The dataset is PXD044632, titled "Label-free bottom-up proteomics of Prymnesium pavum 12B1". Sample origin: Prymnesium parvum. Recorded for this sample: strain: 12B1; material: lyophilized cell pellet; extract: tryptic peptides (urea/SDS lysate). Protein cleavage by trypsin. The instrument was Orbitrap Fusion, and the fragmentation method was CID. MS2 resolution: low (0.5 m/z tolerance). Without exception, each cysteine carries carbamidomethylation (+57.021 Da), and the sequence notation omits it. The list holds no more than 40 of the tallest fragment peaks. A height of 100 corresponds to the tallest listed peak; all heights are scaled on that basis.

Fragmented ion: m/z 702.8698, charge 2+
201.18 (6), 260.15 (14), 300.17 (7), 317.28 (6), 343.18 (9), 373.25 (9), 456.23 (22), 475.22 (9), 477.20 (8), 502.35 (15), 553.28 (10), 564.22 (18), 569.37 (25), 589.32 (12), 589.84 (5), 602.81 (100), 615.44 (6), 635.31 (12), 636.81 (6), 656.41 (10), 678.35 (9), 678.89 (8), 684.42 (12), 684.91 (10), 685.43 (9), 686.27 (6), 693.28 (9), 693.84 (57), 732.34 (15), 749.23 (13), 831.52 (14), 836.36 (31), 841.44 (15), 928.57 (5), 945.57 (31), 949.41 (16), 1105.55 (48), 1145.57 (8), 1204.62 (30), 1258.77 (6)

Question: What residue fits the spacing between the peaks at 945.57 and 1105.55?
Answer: With a residue mass of 160.03, cysteine (C) with carbamidomethylation matches the gap of 159.98.

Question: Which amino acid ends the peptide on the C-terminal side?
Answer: Lysine [K].

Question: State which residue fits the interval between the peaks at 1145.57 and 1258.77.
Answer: The separation is 113.20, consistent with leucine or isoleucine (L/I) at residue mass 113.08.

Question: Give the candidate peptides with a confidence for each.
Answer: SIVCNESLEILK
Confidence: 99%

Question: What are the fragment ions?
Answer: y10^2 = 602.81, parent-H2O^2 = 693.84, y9 = 1105.55, y8 = 945.57, y10 = 1204.62, y4 = 502.35, y7 = 831.52, y2 = 260.15, y6-H2O = 684.42, y9^2 = 553.28, y3 = 373.25, b10 = 1145.57, b3 = 300.17, y5 = 615.44, b11 = 1258.77, b2 = 201.18, y8-NH3 = 928.57

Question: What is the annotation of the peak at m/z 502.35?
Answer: At m/z 502.35 the ion is y4, which denotes the last 4 residues (EILK), charge 1+.